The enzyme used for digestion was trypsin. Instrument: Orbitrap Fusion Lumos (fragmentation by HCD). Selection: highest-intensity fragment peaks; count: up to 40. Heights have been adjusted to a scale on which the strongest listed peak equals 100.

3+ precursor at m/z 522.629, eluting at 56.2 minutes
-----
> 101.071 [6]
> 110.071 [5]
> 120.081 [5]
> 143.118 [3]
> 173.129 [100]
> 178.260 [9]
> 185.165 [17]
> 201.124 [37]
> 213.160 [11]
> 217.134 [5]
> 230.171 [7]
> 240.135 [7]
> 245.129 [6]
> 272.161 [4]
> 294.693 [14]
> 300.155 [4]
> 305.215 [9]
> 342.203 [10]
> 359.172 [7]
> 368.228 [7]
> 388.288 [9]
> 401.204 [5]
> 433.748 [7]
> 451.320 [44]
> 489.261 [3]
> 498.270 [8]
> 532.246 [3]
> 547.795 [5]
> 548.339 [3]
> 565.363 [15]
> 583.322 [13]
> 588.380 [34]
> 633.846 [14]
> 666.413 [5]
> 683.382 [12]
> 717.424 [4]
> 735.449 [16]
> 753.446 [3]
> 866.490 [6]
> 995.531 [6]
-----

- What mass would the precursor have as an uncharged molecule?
  The neutral mass is 1564.865 Da, from (m/z − 1.00728) × 3.

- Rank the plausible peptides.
  TVVTGIEMFHK[+304.2071], very high

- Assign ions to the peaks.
  y1 451.320, y2 588.380, y2++ 294.693, y3 735.449, y3++ 368.228, y4 866.490, y4++ 433.748, y5 995.531, y5++ 498.270, y7++ 583.322, y8++ 633.846, y9++ 683.382, b2 201.124, y5-H2O++ 489.261, a2 173.129, internal TGI 272.161, internal GIE 300.155, internal TGIE 401.204, imm H 110.071, imm F 120.081, whole tag 305.215